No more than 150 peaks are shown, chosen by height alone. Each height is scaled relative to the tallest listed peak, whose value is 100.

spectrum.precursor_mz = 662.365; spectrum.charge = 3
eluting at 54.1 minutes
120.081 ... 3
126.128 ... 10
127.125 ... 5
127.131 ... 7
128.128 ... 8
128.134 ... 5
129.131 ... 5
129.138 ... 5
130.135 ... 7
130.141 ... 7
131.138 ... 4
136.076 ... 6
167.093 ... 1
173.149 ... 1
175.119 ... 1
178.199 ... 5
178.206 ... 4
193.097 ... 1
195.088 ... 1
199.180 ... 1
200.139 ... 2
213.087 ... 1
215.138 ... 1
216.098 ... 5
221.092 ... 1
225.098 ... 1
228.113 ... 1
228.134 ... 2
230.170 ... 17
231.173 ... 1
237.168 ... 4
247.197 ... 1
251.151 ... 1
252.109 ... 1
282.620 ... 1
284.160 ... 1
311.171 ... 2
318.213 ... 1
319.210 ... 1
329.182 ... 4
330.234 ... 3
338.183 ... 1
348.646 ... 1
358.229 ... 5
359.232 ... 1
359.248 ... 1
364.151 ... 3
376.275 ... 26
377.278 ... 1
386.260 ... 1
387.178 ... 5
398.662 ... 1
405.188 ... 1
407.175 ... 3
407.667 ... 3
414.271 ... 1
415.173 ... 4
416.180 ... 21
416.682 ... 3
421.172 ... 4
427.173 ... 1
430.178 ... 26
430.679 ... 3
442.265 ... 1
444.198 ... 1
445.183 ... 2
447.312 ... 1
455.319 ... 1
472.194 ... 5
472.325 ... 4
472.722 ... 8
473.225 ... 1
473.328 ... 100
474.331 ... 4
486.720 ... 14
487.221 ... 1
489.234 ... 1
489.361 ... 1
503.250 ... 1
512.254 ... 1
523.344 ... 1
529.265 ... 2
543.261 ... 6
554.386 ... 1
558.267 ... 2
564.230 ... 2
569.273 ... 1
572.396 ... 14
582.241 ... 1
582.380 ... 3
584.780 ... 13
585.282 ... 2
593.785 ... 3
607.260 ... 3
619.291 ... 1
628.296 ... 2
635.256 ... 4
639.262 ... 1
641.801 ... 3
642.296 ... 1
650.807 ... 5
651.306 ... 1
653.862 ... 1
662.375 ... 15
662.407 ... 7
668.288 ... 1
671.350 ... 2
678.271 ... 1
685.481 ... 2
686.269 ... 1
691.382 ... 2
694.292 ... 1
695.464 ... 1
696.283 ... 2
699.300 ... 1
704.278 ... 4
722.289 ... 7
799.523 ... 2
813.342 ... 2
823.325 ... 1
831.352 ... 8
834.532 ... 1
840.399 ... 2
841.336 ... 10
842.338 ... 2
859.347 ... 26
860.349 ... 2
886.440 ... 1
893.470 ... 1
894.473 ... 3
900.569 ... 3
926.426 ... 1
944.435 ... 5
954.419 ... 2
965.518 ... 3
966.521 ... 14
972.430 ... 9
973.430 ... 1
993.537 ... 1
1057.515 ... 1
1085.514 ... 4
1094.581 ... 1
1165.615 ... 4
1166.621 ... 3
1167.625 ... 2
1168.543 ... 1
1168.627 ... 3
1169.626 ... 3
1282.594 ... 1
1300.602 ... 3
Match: YGGHGYSHILTNIVPK(+229.16), 0.99
Modifications: a TMT 6/10/11-plex tag on K16 | Calculated monoisotopic mass: 1984.0733 Da | Matched intensity: 71% | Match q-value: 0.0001 | Protein match: N-acetyltaurine hydrolase (Pter, Q60866) | Location: 308-323 | Taxon: Mus musculus | Measured neutral mass: 1984.073 Da | Residues the ladder does not order: Y1-G2, G3-H4
Ions assigned:
y2: 473.33
b8: 859.35
b8²⁺: 430.18
y1: 376.28
tag ion: 230.17
y3: 572.40
b9²⁺: 486.72
b11-H2O²⁺: 584.78
b8-H2O: 841.34
tag reporter: 126.13
b9: 972.43
a8: 831.35
tag reporter: 128.13
tag reporter: 130.14
b7: 722.29
tag reporter: 130.14
tag reporter: 127.13
b10²⁺: 543.26
immonium Y: 136.08
tag reporter: 127.13
a9: 944.44
tag reporter: 129.13
int(TN): 216.10
tag reporter: 128.13
b5: 472.19
b12²⁺: 650.81
tag reporter: 129.14
a4: 387.18
b8-H2O²⁺: 421.17
y2+i: 474.33
b7-H2O: 704.28
b6: 635.26
tag reporter: 131.14
y2²⁺: 237.17
b10: 1085.51
int(LTN): 329.18
b4: 415.17
b12: 1300.60
b8²⁺+i: 430.68
b12-H2O²⁺: 641.80
y6: 900.57
b11²⁺: 593.79
a6: 607.26
int(HGYS): 445.18
y4: 685.48
b8+i: 860.35
int(NI-CO): 200.14
b9-H2O: 954.42
b11-H2O²⁺+i: 585.28
int(NI): 228.13
y5: 799.52
int(LTN-H2O): 311.17
b8-H2O+i: 842.34
y1+i: 377.28
a5: 444.20
int(GH-CO): 167.09
int(ILTN): 442.27
int(SH): 225.10
b9+i: 973.43
b2: 221.09
a7: 694.29
b12-H2O: 1282.59
b12²⁺+i: 651.31
y3-H2O: 554.39
int(LT): 215.14
int(GGH): 252.11
y2-H2O: 455.32
b11-H2O: 1168.54
tag ion+i: 231.17
b9²⁺+i: 487.22
int(SHI): 338.18
a2: 193.10
int(GH): 195.09
y1-NH3: 359.25
int(HI): 251.15
a10: 1057.52

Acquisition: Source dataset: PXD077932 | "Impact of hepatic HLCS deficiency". In terms of species, the sample is from Mus musculus. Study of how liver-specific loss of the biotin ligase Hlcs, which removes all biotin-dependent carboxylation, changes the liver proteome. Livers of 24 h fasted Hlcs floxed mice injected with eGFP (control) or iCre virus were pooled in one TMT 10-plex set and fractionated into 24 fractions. The sample: run type: fraction series; material: liver; genotype: Hlcs floxed; time: 24 h fasted; tmt mix: eGFP-injected control and iCre-injected Hlcs liver knockout; fraction: 7. Digestion of the proteins employed trypsin. Instrument: Orbitrap Fusion Lumos; fragmentation: HCD.